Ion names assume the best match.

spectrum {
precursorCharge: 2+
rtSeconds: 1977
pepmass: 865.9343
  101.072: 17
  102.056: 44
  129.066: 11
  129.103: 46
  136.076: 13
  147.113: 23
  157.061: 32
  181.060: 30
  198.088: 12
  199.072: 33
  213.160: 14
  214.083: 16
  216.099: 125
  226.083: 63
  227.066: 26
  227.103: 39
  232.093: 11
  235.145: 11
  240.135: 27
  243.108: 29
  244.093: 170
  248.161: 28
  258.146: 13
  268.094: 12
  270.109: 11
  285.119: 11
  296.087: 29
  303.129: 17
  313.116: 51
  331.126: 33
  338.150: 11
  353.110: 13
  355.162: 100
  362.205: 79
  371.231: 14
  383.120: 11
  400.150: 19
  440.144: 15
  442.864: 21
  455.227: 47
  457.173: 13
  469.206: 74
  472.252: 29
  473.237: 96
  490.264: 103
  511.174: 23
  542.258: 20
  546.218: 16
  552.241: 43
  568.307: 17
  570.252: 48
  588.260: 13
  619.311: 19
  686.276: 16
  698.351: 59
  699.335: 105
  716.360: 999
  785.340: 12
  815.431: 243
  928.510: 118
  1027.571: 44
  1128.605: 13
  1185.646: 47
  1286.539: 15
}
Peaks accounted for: y1 at 147.113, y2 at 248.161, y3 at 362.205, y4 at 490.264, y5 at 619.311, y6 at 716.360, y7 at 815.431, y8 at 928.510, y9 at 1027.571, y11 at 1185.646, b2 at 244.093, b3 at 331.126, b6 at 546.218, y1-H2O at 129.103, y4-H2O at 472.252, y4-NH3 at 473.237, y6-H2O at 698.351, y6-NH3 at 699.335, b2-H2O at 226.083, b2-NH3 at 227.066, b3-H2O at 313.116, b4-H2O at 400.150, b5-H2O at 457.173, b8-H2O at 686.276, b9-H2O at 785.340, a2 at 216.099, a3 at 303.129, internal-GA at 129.066, internal-VI at 213.160, internal-SSG-H2O at 214.083, internal-PE at 227.103, internal-SSG at 232.093, internal-GTV-H2O at 240.135, internal-QN at 243.108, internal-GTV at 258.146, internal-PEQ at 355.162, internal-GTVI at 371.231, internal-PEQN at 469.206, internal-PEQNT at 570.252, immonium Q at 101.072, immonium E at 102.056
Sequence: NESSGAGTVIVPEQNTK (prob. 99%)
Mods: none | Elemental formula: C71H119N21O29 | Precursor error: +3.3 ppm | Intensity explained: 87% | Cleavages seen: 12 of 16 | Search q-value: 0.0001 | Source protein: DUF5723 domain-containing protein (HMPREF9195_00889, A0AA87NN80) | Location: 113-129 | Measured neutral mass: 1729.854 Da | Order taken from the database: N1-E2, S4-A6, G7-T8

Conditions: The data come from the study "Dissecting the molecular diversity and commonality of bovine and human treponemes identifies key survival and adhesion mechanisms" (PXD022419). Sample details: organism: Treponema sp. T19; material: cell pellet. The protein sample was treated with trypsin for digestion. Spectrometer: Q Exactive.